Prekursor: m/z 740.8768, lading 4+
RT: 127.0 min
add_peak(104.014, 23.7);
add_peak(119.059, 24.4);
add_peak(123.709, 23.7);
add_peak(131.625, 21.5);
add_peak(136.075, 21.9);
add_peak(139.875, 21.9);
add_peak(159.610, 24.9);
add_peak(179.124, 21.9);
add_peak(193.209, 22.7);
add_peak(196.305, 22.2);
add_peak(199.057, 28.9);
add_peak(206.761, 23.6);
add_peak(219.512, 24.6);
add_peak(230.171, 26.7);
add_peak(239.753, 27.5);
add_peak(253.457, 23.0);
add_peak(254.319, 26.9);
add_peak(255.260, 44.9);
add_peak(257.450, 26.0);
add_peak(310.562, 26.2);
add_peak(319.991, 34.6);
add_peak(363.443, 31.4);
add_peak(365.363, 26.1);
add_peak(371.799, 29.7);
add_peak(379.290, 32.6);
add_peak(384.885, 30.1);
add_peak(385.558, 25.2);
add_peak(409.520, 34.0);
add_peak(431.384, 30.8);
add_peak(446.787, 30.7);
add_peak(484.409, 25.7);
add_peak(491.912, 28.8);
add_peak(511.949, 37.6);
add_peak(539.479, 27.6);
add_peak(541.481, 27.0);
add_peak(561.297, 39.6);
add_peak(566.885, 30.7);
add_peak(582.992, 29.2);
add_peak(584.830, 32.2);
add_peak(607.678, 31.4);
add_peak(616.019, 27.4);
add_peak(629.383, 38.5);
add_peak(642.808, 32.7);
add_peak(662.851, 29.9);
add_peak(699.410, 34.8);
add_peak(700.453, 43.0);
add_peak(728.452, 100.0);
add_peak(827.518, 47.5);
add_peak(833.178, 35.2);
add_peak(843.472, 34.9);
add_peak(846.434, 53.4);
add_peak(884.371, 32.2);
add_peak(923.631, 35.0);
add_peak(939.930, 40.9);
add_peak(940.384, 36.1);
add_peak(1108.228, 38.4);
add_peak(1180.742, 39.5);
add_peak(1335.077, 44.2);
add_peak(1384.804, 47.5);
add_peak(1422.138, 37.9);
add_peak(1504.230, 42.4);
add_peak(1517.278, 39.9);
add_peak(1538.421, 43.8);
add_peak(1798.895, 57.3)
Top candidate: VDK(+229.16)GVVPLAGTDNEC(+57.02)TTQGLDGLSER, tentative, 60%
Neutral mass: 2959.478 Da
Identified fragments:
add_peak(104.014, 23.7) = ?;
add_peak(119.059, 24.4) = ?;
add_peak(123.709, 23.7) = ?;
add_peak(131.625, 21.5) = ?;
add_peak(136.075, 21.9) = ?;
add_peak(139.875, 21.9) = ?;
add_peak(159.610, 24.9) = ?;
add_peak(179.124, 21.9) = ?;
add_peak(193.209, 22.7) = ?;
add_peak(196.305, 22.2) = ?;
add_peak(199.057, 28.9) = ?;
add_peak(206.761, 23.6) = ?;
add_peak(219.512, 24.6) = ?;
add_peak(230.171, 26.7) = cleaved tag;
add_peak(239.753, 27.5) = ?;
add_peak(253.457, 23.0) = ?;
add_peak(254.319, 26.9) = ?;
add_peak(255.260, 44.9) = ?;
add_peak(257.450, 26.0) = ?;
add_peak(310.562, 26.2) = ?;
add_peak(319.991, 34.6) = ?;
add_peak(363.443, 31.4) = ?;
add_peak(365.363, 26.1) = ?;
add_peak(371.799, 29.7) = ?;
add_peak(379.290, 32.6) = ?;
add_peak(384.885, 30.1) = ?;
add_peak(385.558, 25.2) = ?;
add_peak(409.520, 34.0) = ?;
add_peak(431.384, 30.8) = ?;
add_peak(446.787, 30.7) = ?;
add_peak(484.409, 25.7) = ?;
add_peak(491.912, 28.8) = ?;
add_peak(511.949, 37.6) = ?;
add_peak(539.479, 27.6) = ?;
add_peak(541.481, 27.0) = ?;
add_peak(561.297, 39.6) = y5;
add_peak(566.885, 30.7) = ?;
add_peak(582.992, 29.2) = ?;
add_peak(584.830, 32.2) = ?;
add_peak(607.678, 31.4) = ?;
add_peak(616.019, 27.4) = ?;
add_peak(629.383, 38.5) = b4;
add_peak(642.808, 32.7) = ?;
add_peak(662.851, 29.9) = ?;
add_peak(699.410, 34.8) = ?;
add_peak(700.453, 43.0) = a5;
add_peak(728.452, 100.0) = b5;
add_peak(827.518, 47.5) = b6;
add_peak(833.178, 35.2) = ?;
add_peak(843.472, 34.9) = ?;
add_peak(846.434, 53.4) = y8;
add_peak(884.371, 32.2) = ?;
add_peak(923.631, 35.0) = ?;
add_peak(939.930, 40.9) = ?;
add_peak(940.384, 36.1) = ?;
add_peak(1108.228, 38.4) = ?;
add_peak(1180.742, 39.5) = ?;
add_peak(1335.077, 44.2) = ?;
add_peak(1384.804, 47.5) = ?;
add_peak(1422.138, 37.9) = ?;
add_peak(1504.230, 42.4) = ?;
add_peak(1517.278, 39.9) = ?;
add_peak(1538.421, 43.8) = ?;
add_peak(1798.895, 57.3) = ?

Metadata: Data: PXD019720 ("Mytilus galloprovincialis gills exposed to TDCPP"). The sample comes from Mytilus galloprovincialis. Sample details: run type: fraction series; material: gills; mixed conditions: control, solvent control (acetone) and TDCPP 10 µg/L at 7 and 28 days; extract: high pH reversed-phase peptide fraction; fraction: fraction 2. Digestion of the proteins employed trypsin. Acquisition was done on LTQ Orbitrap Elite.